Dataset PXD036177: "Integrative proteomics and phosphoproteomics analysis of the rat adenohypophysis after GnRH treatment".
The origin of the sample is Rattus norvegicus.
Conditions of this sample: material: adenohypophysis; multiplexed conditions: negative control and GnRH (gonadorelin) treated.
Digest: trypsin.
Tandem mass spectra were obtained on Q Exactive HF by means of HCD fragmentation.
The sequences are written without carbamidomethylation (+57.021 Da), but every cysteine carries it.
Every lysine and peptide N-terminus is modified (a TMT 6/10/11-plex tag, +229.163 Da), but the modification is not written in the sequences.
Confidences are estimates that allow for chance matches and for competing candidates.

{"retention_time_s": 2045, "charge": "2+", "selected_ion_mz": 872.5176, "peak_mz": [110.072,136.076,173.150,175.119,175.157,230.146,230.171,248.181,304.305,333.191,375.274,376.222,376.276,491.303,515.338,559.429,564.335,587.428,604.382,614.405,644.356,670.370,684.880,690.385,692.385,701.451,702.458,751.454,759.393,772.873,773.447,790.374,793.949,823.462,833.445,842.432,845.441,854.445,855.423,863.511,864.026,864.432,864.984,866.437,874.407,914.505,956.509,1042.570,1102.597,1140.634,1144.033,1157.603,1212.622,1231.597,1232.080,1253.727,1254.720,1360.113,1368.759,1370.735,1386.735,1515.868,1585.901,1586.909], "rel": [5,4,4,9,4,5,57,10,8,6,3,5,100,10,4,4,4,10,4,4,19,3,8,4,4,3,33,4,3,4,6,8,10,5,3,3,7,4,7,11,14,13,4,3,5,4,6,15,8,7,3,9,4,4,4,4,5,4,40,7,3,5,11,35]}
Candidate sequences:
1. KDQYFLDK | high
PTMs: only the fixed ones; Monoisotopic mass: 1743.0176 Da; Mass error: +1.8 ppm; Share of listed intensity explained: 52%; Bond coverage: 7 of 7; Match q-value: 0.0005; Observed mass: 1743.021 Da
What each peak is: 136.076 = Imm-Y, 230.171 = whole tag, 376.276 = y1, 491.303 = y2, 559.429 = a1, 587.428 = b1, 604.382 = y3, 684.880 = b7++, 702.458 = b2, 751.454 = y4, 863.511 = p-H2O++, 914.505 = y5, 1042.570 = y6, 1140.634 = b5, 1157.603 = y7, 1253.727 = b6, 1254.720 = b6 iso1, 1368.759 = b7